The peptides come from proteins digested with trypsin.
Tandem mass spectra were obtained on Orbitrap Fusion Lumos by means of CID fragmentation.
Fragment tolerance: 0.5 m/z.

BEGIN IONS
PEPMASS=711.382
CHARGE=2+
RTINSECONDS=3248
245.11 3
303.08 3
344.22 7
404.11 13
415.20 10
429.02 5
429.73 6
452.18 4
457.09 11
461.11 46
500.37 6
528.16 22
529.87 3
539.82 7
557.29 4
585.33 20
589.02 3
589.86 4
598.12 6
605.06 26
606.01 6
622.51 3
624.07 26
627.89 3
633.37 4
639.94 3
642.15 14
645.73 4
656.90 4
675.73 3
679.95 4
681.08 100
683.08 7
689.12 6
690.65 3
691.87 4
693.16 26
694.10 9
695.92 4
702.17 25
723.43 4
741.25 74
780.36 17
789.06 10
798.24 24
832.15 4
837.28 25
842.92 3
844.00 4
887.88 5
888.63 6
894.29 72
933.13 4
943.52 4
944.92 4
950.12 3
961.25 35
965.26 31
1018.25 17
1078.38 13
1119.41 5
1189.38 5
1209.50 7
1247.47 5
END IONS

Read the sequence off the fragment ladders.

The 2+ precursor ion, m/z 711.382, has neutral mass 1420.749 Da.

y-ion ladder, read starting at the C-terminus, from H2O plus a proton (19.018):
y2 303.08: +284.06 = a gap (could be F + H, or H + M(+15.99), or K/Q + R, in either order)
y3 404.11: +101.03 = T
y4 461.11: +57.00 = G
y5 624.07: +162.96 = Y
y6 681.08: +57.01 = G
y 837.28: +156.20 = a gap (could be R, or G + V, in either order)
y 894.29: +57.01 = G
y 965.26: +70.97 = A
y 1078.38: +113.12 = L/I
y 1209.50: +131.12 = M
Going from the last y ion to the whole peptide (MH+): 212.26 = a gap (could be D + P, or L/I + V, in either order)

b ladder (N-terminus first), start = proton (1.007):
b 457.09: +456.08 = tentatively C(+125.05) + C(+125.05)
b 528.16: +71.07 = A
b 585.33: +57.17 = G
b 642.15: +56.82 = G
b 741.25: +99.10 = V
b 798.24: +56.99 = G
b 961.25: +163.01 = Y
b 1018.25: +57.00 = G
b 1119.41: +101.16 = T
b 1247.47: +128.06 = K/Q
MH+ - H2O - last b ion: 156.28 = R

These steps get as far as <212.26>MLAGGVGYGT(K/Q)R, leaving the gaps open. Mass does not tell L from I, so L stands for either.

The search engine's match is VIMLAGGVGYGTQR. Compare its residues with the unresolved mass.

VI weighs 212.152, for the gap of 212.26.
Peptide mass: 1420.750 Da (calculated).

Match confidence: firm
Peak assignments:
* 303.08 = y(2)
* 404.11 = y(3)
* 461.11 = y(4)
* 624.07 = y(5)
* 681.08 = y(6)
* 837.28 = y(8)
* 894.29 = y(9)
* 965.26 = y(10)
* 1078.38 = y(11)
* 1209.50 = y(12)
* 605.06 = y(12)^2
* 457.09 = b(4)
* 528.16 = b(5)
* 585.33 = b(6)
* 642.15 = b(7)
* 741.25 = b(8)
* 798.24 = b(9)
* 961.25 = b(10)
* 1018.25 = b(11)
* 1119.41 = b(12)
* 1247.47 = b(13)
* 429.02 = a(4)
* 557.29 = a(6)
* 780.36 = y(7) or b(9)-H2O
* 702.17 = precursor-H2O^2